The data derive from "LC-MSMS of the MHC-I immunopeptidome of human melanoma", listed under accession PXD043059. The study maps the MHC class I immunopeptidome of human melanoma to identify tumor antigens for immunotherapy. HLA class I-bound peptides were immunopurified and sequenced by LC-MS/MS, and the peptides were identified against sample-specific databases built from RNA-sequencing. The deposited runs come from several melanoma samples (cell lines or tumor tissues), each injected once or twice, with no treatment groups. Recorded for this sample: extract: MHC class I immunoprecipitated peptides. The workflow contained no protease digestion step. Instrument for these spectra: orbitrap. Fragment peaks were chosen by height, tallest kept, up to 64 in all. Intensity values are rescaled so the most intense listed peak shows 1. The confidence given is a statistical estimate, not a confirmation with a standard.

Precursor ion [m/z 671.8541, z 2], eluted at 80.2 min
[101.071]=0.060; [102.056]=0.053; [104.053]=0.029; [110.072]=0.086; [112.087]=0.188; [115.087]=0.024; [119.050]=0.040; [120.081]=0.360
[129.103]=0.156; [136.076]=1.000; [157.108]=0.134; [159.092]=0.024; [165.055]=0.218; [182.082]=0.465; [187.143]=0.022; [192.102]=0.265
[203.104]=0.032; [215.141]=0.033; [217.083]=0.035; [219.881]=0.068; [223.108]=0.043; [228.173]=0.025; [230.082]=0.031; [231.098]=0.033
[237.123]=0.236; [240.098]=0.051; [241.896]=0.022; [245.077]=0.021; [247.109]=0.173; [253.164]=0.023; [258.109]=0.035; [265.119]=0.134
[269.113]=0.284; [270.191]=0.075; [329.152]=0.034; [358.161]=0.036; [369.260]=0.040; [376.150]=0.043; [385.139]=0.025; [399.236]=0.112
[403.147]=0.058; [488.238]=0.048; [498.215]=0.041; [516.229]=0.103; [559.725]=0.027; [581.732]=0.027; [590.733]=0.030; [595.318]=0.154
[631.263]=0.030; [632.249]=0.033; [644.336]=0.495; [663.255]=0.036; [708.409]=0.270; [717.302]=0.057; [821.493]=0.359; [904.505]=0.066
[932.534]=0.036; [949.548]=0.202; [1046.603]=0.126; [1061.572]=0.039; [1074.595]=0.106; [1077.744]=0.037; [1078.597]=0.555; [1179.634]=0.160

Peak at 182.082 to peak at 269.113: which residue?
It works out to 87.031, which fits serine (S) (residue mass 87.032).

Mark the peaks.
182.08  y1 +Y
269.11  y2 +S
595.32  y5 +RGL
708.41  y6 +L
821.49  y7 +L
949.55  y8 +Q
1078.60  y9 +E
1179.63  y10 +T
265.12  b2 +YT
904.51  b7
1074.60  b9 +GL
932.53  y8-NH3
1061.57  y9-NH3
247.11  b2-H2O
376.15  b3-H2O
237.12  a2
1046.60  a9
203.10  int. TE-CO
231.10  int. TE
240.10  int. EQ-H2O
258.11  int. EQ
270.19  int. LR
101.07  Q immonium
102.06  E immonium
112.09  R-NH3 immonium
136.08  Y immonium

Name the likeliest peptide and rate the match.
1. YTEQLLRGLSY - 99%

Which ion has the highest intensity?
That's Y immonium at m/z 136.076, in other words the immonium ion of tyrosine.

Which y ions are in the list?
y1, y2, y5, y6, y7, y8, y9 and y10.